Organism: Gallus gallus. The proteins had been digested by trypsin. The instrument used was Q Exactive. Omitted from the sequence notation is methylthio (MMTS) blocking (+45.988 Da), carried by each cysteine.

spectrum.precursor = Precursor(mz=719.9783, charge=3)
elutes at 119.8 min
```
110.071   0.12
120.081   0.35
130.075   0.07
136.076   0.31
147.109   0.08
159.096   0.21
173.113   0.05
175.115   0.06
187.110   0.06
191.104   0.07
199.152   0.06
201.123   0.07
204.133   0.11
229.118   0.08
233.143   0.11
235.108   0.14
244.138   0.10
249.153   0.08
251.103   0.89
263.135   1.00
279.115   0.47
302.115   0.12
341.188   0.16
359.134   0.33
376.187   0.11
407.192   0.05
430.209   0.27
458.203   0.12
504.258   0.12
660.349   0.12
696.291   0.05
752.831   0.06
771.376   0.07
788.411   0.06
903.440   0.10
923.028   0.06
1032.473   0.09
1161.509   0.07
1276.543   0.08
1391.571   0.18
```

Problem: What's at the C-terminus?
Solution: Lysine (K)

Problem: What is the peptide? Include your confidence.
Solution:
1. DYLDFLDDEEDQGVYHGK [98%]

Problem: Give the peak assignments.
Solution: 204.133 = y2; 341.188 = y3; 504.258 = y4; 660.349 = y6; 788.411 = y7; 903.440 = y8; 1032.473 = y9; 1161.509 = y10; 1276.543 = y11; 1391.571 = y12; 696.291 = y12++; 752.831 = y13++; 187.110 = y2-NH3; 771.376 = y7-NH3; 251.103 = a2; 201.123 = internal LD-CO; 229.118 = internal LD; 376.187 = internal LDF; 110.071 = H immonium; 120.081 = F immonium; 136.076 = Y immonium

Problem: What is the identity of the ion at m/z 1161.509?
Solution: Ion y10 is the peak at m/z 1161.509: the last 10 residues (EEDQGVYHGK), charge 1+.

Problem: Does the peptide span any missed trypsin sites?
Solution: It has none.

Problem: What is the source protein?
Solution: DNA replication licensing factor MCM3 (MCM3, Q5ZMN2), residues 19 to 36.